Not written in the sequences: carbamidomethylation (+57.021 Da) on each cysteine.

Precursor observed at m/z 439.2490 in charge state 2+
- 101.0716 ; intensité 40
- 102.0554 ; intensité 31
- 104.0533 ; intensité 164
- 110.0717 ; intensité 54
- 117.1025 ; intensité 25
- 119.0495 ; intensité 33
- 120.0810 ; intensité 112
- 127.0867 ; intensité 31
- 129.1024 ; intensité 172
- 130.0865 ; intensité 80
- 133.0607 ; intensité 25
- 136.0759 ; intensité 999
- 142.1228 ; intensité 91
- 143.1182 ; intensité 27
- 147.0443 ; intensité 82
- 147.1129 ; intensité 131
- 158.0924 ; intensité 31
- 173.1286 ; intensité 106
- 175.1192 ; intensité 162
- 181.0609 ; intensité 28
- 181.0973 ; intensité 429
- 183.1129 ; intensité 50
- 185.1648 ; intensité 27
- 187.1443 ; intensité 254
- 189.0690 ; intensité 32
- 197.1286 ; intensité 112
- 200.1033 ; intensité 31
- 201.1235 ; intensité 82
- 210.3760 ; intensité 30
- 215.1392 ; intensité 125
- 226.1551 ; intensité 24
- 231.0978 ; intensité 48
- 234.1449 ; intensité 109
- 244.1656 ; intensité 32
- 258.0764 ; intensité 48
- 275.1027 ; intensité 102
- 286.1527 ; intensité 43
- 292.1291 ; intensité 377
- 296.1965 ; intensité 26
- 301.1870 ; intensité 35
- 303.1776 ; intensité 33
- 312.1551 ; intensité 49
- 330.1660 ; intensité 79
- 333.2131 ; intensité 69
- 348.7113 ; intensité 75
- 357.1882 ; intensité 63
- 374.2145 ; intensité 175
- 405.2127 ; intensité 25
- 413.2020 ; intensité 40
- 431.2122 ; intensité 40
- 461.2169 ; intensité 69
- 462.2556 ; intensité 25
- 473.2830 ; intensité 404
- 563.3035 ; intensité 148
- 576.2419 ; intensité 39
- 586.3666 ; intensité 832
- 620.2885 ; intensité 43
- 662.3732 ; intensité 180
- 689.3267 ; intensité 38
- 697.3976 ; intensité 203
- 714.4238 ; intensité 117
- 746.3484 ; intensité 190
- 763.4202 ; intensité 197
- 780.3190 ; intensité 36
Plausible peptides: {"YQIVAQR": "99%"}
Mods: none; Calculated mass: 876.4818 Da; Share of listed intensity explained: 48%; Protein match: Uncharacterized protein LOC116300680 isoform X1 (LOC116300680, A0A6P8IFD1); Position in protein: 1014-1020; Observed mass: 876.483 Da; Termini: one end was not made by the enzyme; Residues the ladder does not order: none
Peak assignments: Imm-Y 136.0759; y5 586.3666; y4 473.2830; b2 292.1291; y6-17 697.3976; y3 374.2145; y1 175.1192; y6 714.4238; b2-17 275.1027; y3-17 357.1882; y2-17 286.1527; Imm-Q 101.0716; y2 303.1776; AQ internal 200.1033; y1-17 158.0924; b3 405.2127

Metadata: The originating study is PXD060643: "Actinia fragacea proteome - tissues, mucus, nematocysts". The material is from Actinia fragacea. Experimental condition: extract: SDT buffer protein extract, trypsin digest. Peptides were generated by digestion with trypsin. The mass spectrometer used was Q Exactive HF, with HCD as the fragmentation method.